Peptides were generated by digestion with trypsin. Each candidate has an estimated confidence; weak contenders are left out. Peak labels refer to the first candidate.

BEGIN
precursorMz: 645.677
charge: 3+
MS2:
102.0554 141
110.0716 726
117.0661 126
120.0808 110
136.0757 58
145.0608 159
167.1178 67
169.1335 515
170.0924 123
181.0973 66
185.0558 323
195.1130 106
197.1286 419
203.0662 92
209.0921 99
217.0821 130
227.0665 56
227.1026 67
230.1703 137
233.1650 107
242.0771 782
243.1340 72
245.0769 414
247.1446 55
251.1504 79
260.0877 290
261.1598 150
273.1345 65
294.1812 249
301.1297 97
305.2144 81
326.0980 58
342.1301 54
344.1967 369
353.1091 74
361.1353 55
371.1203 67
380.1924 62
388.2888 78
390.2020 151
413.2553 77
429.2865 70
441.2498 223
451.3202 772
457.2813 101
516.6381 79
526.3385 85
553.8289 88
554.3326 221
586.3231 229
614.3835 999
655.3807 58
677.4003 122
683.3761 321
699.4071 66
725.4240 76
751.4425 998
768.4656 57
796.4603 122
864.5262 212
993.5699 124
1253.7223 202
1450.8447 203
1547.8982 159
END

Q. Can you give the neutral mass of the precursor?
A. The m/z less the proton mass (1.00728), all multiplied by 3, is 1934.009 Da.

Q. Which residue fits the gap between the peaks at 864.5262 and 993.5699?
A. They sit 129.0437 apart, and that matches glutamate (E) (residue mass 129.0426).

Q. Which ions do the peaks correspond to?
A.
- 451.3202: y1 +K(tmtpro)
- 614.3835: y2 +Y
- 751.4425: y3 +H
- 864.5262: y4 +I
- 993.5699: y5 +E
- 553.8289: y6^2 +L
- 1253.7223: y7 +F
- 725.4240: y9^2 +PV
- 145.0608: b2 +GS
- 260.0877: b3 +D
- 242.0771: b3-H2O
- 371.1203: b4-H2O
- 117.0661: a2
- 167.1178: int PP-CO
- 169.1335: int PV-CO
- 185.0558: int SD-H2O
- 195.1130: int PP
- 197.1286: int PV
- 203.0662: int SD
- 209.0921: int EP-H2O
- 217.0821: int DE-CO
- 227.0665: int DE-H2O
- 227.1026: int EP
- 233.1650: int FL-CO
- 243.1340: int LE
- 245.0769: int DE
- 247.1446: int VF
- 251.1504: int IH
- 261.1598: int FL
- 273.1345: int HY-CO
- 294.1812: int PPV
- 301.1297: int HY
- 342.1301: int DEP
- 344.1967: int PVF
- 380.1924: int EIH
- 390.2020: int FLE
- 441.2498: int PPVF
- 457.2813: int PVFL
- 554.3326: int PPVFL
- 586.3231: int PVFLE
- 683.3761: int PPVFLE
- 699.4071: int PVFLEI
- 102.0554: immonium E
- 110.0716: immonium H
- 120.0808: immonium F
- 136.0757: immonium Y
- 305.2144: intact tag

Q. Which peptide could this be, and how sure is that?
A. GSDEPPVFLEIHYK(tmtpro)
Posterior probability: 0.99
Could also be: none

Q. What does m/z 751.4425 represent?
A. Assignment for m/z 751.4425: y3, i.e. the last 3 residues (HYK), charge 1+.

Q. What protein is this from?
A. Cytosol aminopeptidase (LAP3, P28838), residues 254 to 267.

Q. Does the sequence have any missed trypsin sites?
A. No missed sites.